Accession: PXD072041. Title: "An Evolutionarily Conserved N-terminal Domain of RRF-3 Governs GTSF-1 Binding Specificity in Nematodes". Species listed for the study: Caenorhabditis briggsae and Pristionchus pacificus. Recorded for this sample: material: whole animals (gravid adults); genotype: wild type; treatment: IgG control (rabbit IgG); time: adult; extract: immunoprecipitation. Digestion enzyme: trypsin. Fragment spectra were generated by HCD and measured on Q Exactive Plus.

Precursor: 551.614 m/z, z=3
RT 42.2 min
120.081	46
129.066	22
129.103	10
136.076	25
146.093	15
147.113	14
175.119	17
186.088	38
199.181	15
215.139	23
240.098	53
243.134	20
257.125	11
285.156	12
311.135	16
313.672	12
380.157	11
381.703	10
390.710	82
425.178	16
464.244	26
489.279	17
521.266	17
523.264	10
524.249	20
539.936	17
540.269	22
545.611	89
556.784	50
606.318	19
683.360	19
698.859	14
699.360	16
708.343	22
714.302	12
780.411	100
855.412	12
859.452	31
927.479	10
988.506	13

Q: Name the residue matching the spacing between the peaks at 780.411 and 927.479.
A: Delta = 147.068; match: phenylalanine (F) (residue mass 147.068).

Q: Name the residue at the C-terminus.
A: R = arginine.

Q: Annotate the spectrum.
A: y1 +R (175.12) | y5 (489.28) | y6^2 +H (313.67) | y7 +G (683.36) | y8 +P (780.41) | y8^2 (390.71) | y9 +F (927.48) | y9^2 (464.24) | y10^2 +N (521.27) | y11^2 +A (556.78) | y12^2 +V (606.32) | y14^2 +AN (698.86) | b2 +QQ (257.13) | y8-H2O^2 (381.70) | b2-NH3 (240.10) | b3-NH3 (311.14) | b4-NH3 (425.18) | b5-H2O (523.26) | b5-NH3 (524.25) | b7-H2O (708.34) | b8-H2O (855.41) | parent-H2O^3 (545.61) | int(GA) (129.07) | int(AN) (186.09) | int(ANV) (285.16) | F immonium (120.08) | y14^2 isotope (699.36)

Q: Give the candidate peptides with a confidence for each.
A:
- QQANVANFPGHSGAVR 99%

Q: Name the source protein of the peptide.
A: Pre-mRNA-processing factor 19 (WBGene00104916, A0A454XIM4, Pristionchus pacificus), residues 370 to 385.